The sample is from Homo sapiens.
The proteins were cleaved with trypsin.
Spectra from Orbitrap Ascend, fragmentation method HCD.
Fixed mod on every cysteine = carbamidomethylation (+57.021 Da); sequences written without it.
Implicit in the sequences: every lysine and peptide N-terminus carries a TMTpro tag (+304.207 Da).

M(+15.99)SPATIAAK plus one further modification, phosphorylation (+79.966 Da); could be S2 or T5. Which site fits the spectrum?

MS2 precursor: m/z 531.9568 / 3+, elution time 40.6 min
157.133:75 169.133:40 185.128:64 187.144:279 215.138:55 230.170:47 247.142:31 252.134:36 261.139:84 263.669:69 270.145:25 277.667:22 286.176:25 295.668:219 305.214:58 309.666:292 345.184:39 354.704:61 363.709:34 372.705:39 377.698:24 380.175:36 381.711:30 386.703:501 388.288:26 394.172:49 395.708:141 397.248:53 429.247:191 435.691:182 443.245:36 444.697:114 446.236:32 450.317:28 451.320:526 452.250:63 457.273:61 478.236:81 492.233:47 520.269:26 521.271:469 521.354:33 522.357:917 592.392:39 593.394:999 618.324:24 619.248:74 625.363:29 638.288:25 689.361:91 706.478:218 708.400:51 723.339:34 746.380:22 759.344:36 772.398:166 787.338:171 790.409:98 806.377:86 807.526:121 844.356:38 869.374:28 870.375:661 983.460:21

b2 at 619.248, b4 at 787.338 and y5 at 807.526 can be matched with the modification on S2, but not with it on T5. Modified at S2: M(+15.99)S(+79.97)PATIAAK.

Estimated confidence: secure
Peak labels:
157.13 → int. IA-CO
185.13 → int. IA
187.14 → int. TI-CO
215.14 → int. TI
252.13 → int. PAT-H2O
270.15 → int. PAT
286.18 → int. ATI
305.21 → cleaved tag
451.32 → y1
452.25 → b1
521.27 → b2-H3PO4
522.36 → y2
593.39 → y3
618.32 → b3-H3PO4
619.25 → b2
689.36 → b4-H3PO4
706.48 → y4
723.34 → b4-CH4SO
759.34 → a4
787.34 → b4
790.41 → b5-H3PO4
807.53 → y5
870.38 → b5-H2O
983.46 → b6-H2O